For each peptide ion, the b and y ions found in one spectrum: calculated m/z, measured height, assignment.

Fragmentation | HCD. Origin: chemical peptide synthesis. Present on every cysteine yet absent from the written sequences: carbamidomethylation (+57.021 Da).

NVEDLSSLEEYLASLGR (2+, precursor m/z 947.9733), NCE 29
175.1190	53	y(1)
214.1186	60	b(2)
232.1404	36	y(2)
345.2245	21	y(3)
432.2565	62	y(4)
458.1881	50	b(4)
503.2936	50	y(5)
616.3777	34	y(6)
908.4836	68	y(8)
1037.5262	82	y(9)
1150.6102	75	y(10)
1237.6423	94	y(11)
1324.6743	100	y(12)
1552.7853	31	y(14)

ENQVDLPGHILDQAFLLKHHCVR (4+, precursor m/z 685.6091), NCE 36
175.1190	61	y(1)
244.0928	37	b(2)
286.1421	12	y(4) 2+
354.6716	31	y(5) 2+
418.7190	15	y(6) 2+
434.2180	16	y(3)
475.2611	12	y(7) 2+
571.2769	71	y(4)
605.3373	25	y(9) 2+
629.6772	27	y(15) 3+
648.6843	19	y(16) 3+
681.0353	75	y(17) 3+
704.8851	21	y(11) 2+
708.3358	100	y(5)
762.3986	36	y(12) 2+
818.9407	74	y(13) 2+
836.4308	54	y(6)
875.4827	52	y(14) 2+
944.0121	17	y(15) 2+
949.5149	33	y(7)
972.5229	28	y(16) 2+
1021.0493	44	y(17) 2+
1062.5989	29	y(8)
1209.6674	20	y(9)

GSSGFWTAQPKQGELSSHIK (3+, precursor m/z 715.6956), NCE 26
145.0608	6	b(2)
147.1128	1	y(1)
260.1969	1	y(2)
289.1143	3	b(4)
436.1827	10	b(5)
571.3198	4	y(5)
612.3408	38	y(11) 2+
622.2620	5	b(6)
676.3701	6	y(12) 2+
684.4039	2	y(6)
711.8886	25	y(13) 2+
723.3097	2	b(7)
762.4125	58	y(14) 2+
813.4465	1	y(7)
855.4521	100	y(15) 2+
870.4680	6	y(8)
928.9863	27	y(16) 2+
957.4971	28	y(17) 2+
998.5266	6	y(9)
1001.0131	23	y(18) 2+
1223.6743	6	y(11)

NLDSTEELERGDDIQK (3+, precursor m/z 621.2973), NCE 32
138.0893	3	y(2) 2+
147.1128	25	y(1)
228.1343	31	b(2)
275.1714	14	y(2)
343.1612	7	b(3)
388.2554	17	y(3)
416.2196	2	y(7) 2+
480.7409	2	y(8) 2+
503.2824	10	y(4)
537.2829	4	y(9) 2+
594.2806	2	b(10) 2+
601.8042	10	y(10) 2+
666.3255	16	y(11) 2+
675.3308	3	y(6)
716.8494	16	y(12) 2+
760.3654	42	y(13) 2+
817.8788	100	y(14) 2+
831.4319	4	y(7)
874.4209	7	y(15) 2+
960.4745	4	y(8)
1073.5586	3	y(9)
1202.6012	3	y(10)
1331.6438	2	y(11)

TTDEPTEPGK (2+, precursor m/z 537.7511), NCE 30
147.1128	14	y(1)
203.1026	50	b(2)
204.1343	6	y(2)
301.1870	83	y(3)
314.6687	9	y(6) 2+
318.1296	19	b(3)
430.2296	7	y(4)
447.1722	13	b(4)
487.2273	3	y(9) 2+
531.2773	8	y(5)
628.3301	93	y(6)
757.3727	25	y(7)
872.3996	100	y(8)
973.4473	11	y(9)

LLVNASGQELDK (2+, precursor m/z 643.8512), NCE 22
147.1128	11	y(1)
227.1754	100	b(2)
262.1397	10	y(2)
326.2438	26	b(3)
375.2238	6	y(3)
440.2867	11	b(4)
504.2664	5	y(4)
511.3239	14	b(5)
530.7671	65	y(10) 2+
598.3559	6	b(6)
689.3464	23	y(6)
776.3785	50	y(7)
847.4156	26	y(8)
961.4585	57	y(9)
1060.5270	46	y(10)

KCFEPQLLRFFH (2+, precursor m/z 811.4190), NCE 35
156.0768	47	y(1)
289.1329	20	b(2)
303.1452	8	y(2)
436.2013	6	b(3)
450.2136	5	y(3)
452.2233	1	b(7) 2+
480.7743	1	y(7) 2+
529.3007	8	y(8) 2+
565.2439	10	b(4)
586.8159	2	b(9) 2+
606.3147	9	y(4)
660.3501	1	b(10) 2+
662.2966	1	b(5)
719.3987	11	y(5)
733.8843	2	b(11) 2+
747.3715	4	y(11) 2+
790.3552	1	b(6)
832.4828	8	y(6)
960.5414	5	y(7)
1016.5234	1	b(8)
1057.5941	100	y(8)
1172.6245	2	b(9)
1186.6367	14	y(9)
1319.6929	1	b(10)
1333.7052	14	y(10)
1466.7614	1	b(11)
1493.7358	1	y(11)

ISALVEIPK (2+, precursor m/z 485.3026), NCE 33
147.1128	68	y(1)
201.1234	48	b(2)
244.1656	100	y(2)
272.1605	16	b(3)
357.2496	85	y(3)
486.2922	11	y(4)
585.3607	26	y(5)
613.3555	24	b(6)
698.4447	14	y(6)
769.4818	20	y(7)
856.5139	24	y(8)

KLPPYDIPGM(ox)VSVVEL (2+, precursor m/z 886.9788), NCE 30
132.1019	7	y(1)
242.1863	49	b(2)
261.1445	29	y(2)
339.2391	7	b(3)
360.2129	34	y(3)
436.2918	1	b(4)
459.2813	2	y(4)
546.3134	3	y(5)
564.7916	55	b(10) 2+
599.3552	5	b(5)
614.3257	46	b(11) 2+
645.3818	2	y(6)
657.8417	56	b(12) 2+
707.3760	31	b(13) 2+
714.3821	22	b(6)
756.9102	23	b(14) 2+
821.4315	12	b(15) 2+
827.4662	100	b(7)
924.5189	3	b(8)
946.4914	21	y(9)
981.5404	13	b(9)
1059.5754	2	y(10)
1128.5758	25	b(10)
1227.6442	16	b(11)
1314.6763	12	b(12)
1413.7446	17	b(13)
1512.8131	5	b(14)
1531.7712	4	y(14)

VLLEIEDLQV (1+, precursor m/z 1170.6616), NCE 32
213.1598	55	b(2)
246.1448	11	y(2)
326.2438	46	b(3)
455.2864	100	b(4)
568.3705	17	b(5)
812.4400	31	b(7)